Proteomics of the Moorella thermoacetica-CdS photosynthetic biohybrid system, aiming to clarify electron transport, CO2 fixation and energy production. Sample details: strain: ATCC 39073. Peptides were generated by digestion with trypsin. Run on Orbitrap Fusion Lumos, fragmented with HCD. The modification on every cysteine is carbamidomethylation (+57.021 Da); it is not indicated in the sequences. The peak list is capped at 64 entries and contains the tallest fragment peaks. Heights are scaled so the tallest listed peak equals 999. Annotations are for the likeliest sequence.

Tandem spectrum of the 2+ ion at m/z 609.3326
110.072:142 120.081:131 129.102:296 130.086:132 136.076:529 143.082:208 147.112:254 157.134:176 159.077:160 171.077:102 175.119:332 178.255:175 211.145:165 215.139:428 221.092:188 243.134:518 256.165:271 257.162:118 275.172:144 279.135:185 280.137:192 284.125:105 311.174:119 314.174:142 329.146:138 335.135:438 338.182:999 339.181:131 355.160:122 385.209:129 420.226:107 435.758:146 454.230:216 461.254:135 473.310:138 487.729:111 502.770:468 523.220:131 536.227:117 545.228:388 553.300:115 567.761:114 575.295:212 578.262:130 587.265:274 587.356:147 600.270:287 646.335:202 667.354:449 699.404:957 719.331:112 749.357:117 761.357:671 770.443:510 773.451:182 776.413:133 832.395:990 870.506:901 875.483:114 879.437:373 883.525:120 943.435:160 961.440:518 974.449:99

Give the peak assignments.
147.11 -> y1; 473.31 -> y5; 699.40 -> y7; 770.44 -> y8; 883.53 -> y9; 221.09 -> b2; 335.14 -> b3; 129.10 -> y1-H2O; 130.09 -> y1-NH3; 136.08 -> immonium Y

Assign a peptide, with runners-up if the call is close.
YGNLAPEGAVVK [high]

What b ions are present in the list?
b2 and b3.

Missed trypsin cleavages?
No site was missed.

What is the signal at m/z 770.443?
The peak at m/z 770.443 is y8: the last 8 residues (APEGAVVK), charge 1+.

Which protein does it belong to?
Dihydroxy-acid dehydratase (ilvD, Q2RG93), residues 377 to 388; number of other genes with the same peptide: 2.